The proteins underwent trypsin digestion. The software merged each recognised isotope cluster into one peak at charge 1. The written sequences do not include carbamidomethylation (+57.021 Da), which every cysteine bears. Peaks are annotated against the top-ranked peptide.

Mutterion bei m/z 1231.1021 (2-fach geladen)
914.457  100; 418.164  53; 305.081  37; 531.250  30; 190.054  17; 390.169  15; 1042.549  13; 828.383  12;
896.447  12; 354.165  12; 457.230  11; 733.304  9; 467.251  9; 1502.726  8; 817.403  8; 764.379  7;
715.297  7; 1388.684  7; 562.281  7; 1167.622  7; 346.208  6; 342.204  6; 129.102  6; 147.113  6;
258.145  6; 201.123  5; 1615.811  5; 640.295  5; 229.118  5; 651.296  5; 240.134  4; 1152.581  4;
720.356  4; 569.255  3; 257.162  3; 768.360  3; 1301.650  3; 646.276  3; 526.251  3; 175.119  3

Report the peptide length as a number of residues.
22 residues in total.

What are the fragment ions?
{"y1 +K": 147.113, "y3 +AQ": 346.208, "y5 +SE": 562.281, "y7 +SA": 720.356, "y8 +P": 817.403, "y9 +P": 914.457, "y10 +K": 1042.549, "y12 +MQ": 1301.650, "y13 +S": 1388.684, "y14 +N": 1502.726, "y15 +L": 1615.811, "b1 +[Acetyl]-M[Oxidation]": 190.054, "b2 +D": 305.081, "b3 +L": 418.164, "b4 +L": 531.250, "b5 +D": 646.276, "b6 +S": 733.304, "y1-H2O": 129.102, "y2-H2O": 257.162, "y2-NH3": 258.145, "y9-H2O": 896.447, "b3-CH4SO": 354.165, "b4-CH4SO": 467.251, "b6-H2O": 715.297, "b7-H2O": 828.383, "a3": 390.169, "SI internal": 201.123, "DL internal": 229.118, "DLL internal": 342.204, "DLLD internal": 457.230, "PPSASE internal": 569.255}

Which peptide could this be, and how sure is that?
[Acetyl]-M[Oxidation]DLLDSILNSMQKPPSASEAQK (confident)